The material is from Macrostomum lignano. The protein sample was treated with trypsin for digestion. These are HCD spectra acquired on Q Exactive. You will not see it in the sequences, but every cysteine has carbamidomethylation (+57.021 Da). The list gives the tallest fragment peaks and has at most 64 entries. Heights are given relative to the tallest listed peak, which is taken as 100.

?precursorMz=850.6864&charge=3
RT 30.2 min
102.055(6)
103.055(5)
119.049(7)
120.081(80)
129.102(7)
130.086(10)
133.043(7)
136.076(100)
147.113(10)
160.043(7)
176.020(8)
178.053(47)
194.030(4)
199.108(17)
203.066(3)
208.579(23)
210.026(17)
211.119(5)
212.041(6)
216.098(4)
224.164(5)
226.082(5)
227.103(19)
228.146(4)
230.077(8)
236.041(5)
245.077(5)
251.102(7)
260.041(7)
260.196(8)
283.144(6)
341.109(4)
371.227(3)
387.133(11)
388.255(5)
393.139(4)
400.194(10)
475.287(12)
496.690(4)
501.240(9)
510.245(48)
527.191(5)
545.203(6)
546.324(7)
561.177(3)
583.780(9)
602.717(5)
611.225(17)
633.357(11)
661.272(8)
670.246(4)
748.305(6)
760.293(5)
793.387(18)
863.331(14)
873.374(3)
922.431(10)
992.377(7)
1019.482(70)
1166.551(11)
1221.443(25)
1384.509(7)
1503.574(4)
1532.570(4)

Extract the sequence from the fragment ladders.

The 3+ precursor ion, m/z 850.6864, has neutral mass 2549.037 Da.

y ions, from the C-terminus, starting at water plus a proton (19.018):
y1 147.113: +128.095 = K
y2 260.196: +113.083 = L/I
y3 388.255: +128.059 = Q
y4 475.287: +87.032 = S
y5 546.324: +71.037 = A
y6 633.357: +87.033 = S
y7 793.387: +160.030 = C(+57.02)
y8 922.431: +129.044 = E
y9 1019.482: +97.051 = P
y10 1166.551: +147.069 = F
From the last y ion up to MH+: 1383.49 = a gap, left open

From a start of one proton (1.007), the b ions read from the N-terminal end:
b2 228.146: +227.139 = a gap consistent with A + R, or L/I + N, or Q + V
b4 400.194: +172.048 = a gap consistent with D + G
b5 501.240: +101.046 = T
b6 661.272: +160.032 = C(+57.02)
b7 748.305: +87.033 = S
b8 863.331: +115.026 = D
b9 992.377: +129.046 = E
b11 1221.443: +229.066 = a gap consistent with D + N
b12 1384.509: +163.066 = Y

Putting the steps together: [227.139 Da][172.048 Da]TCSDE[229.066 Da]YFPECSASQLK. This is not a full sequence. Mass does not tell L from I, so L stands for either.

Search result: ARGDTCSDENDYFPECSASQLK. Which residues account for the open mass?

227.139 Da is AR, whose residues add up to 227.138.
172.048 Da is GD, whose residues add up to 172.048.
229.066 Da is ND, whose residues add up to 229.070.
Its calculated mass is 2549.043 Da, and the precursor gives 2549.037.

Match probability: 0.99
Assignments: imm(E) at 102.06, imm(F) at 120.08, y(1)-H2O at 129.10, y(1)-NH3 at 130.09, imm(C(cam)) at 133.04, imm(Y) at 136.08, y(1) at 147.11, int PE-CO at 199.11, int SD at 203.07, b(2)-NH3 at 211.12, int SQ at 216.10, int PE at 227.10, b(2) at 228.15, int ND at 230.08, int DE at 245.08, y(2) at 260.20, y(3)-NH3 at 371.23, int PEC at 387.13, y(3) at 388.26, int NDY at 393.14, b(4) at 400.19, y(4) at 475.29, b(9)(2+) at 496.69, b(5) at 501.24, y(9)(2+) at 510.25, b(10)-NH3(2+) at 545.20, y(5) at 546.32, y(10)(2+) at 583.78, b(11)-NH3(2+) at 602.72, b(11)(2+) at 611.23, y(6) at 633.36, b(6) at 661.27, b(7) at 748.31, y(7) at 793.39, b(8) at 863.33, y(8) at 922.43, b(9) at 992.38, y(9) at 1019.48, y(10) at 1166.55, b(11) at 1221.44, b(12) at 1384.51